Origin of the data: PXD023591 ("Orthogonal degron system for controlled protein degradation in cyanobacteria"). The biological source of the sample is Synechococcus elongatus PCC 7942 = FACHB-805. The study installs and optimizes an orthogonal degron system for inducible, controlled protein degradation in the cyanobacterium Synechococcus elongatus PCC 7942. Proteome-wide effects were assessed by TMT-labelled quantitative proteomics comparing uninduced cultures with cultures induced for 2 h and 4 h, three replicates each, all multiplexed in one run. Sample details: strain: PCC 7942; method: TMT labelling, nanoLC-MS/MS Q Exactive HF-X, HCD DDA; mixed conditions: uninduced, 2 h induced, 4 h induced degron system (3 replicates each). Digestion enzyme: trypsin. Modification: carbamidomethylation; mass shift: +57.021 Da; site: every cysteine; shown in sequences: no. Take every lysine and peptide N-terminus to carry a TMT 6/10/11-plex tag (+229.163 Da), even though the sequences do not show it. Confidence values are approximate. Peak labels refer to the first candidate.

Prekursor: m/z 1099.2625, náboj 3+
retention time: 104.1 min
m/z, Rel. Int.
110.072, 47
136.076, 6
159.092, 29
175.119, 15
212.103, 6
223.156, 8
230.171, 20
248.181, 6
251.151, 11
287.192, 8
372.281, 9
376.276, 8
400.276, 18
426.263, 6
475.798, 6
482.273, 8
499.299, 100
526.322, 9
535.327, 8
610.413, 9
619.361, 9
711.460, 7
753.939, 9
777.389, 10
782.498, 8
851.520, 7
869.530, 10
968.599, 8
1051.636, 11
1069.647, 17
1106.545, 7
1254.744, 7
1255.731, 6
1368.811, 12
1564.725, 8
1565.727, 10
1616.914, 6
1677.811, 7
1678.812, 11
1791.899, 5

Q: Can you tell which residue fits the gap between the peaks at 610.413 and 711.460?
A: The separation is 101.047, consistent with threonine (T) at residue mass 101.048.

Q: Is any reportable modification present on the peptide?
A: No modifications to list.

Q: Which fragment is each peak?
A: y1 (175.12) | y4 (499.30) | y6 (777.39) | y9 (1106.55) | y14 (1564.73) | y15 (1677.81) | b1 (287.19) | b2 (400.28) | b4 (610.41) | b5 (711.46) | b6 (782.50) | b7 (869.53) | b8 (968.60) | b9 (1069.65) | b10 (1255.73) | b11 (1368.81) | y4-NH3 (482.27) | b7-H2O (851.52) | b9-H2O (1051.64) | a2 (372.28) | int(PN) (212.10) | int(LH-CO) (223.16) | int(LH) (251.15) | imm H (110.07) | imm Y (136.08) | imm W (159.09) | cleaved tag (230.17) | y14 13C (1565.73) | y15 13C (1678.81)

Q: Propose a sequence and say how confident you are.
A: GLPITASVTWLHLLGNTADLTDYDPNLR
Estimated confidence: 99%

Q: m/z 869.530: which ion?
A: mz=869.530; ion=b7; description=the first 7 residues (GLPITAS), charge 1+

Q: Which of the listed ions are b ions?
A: b1, b2, b4, b5, b6, b7, b8, b9, b10 and b11.

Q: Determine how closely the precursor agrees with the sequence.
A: The calculated m/z is 1099.2557, so the error is +6.2 ppm.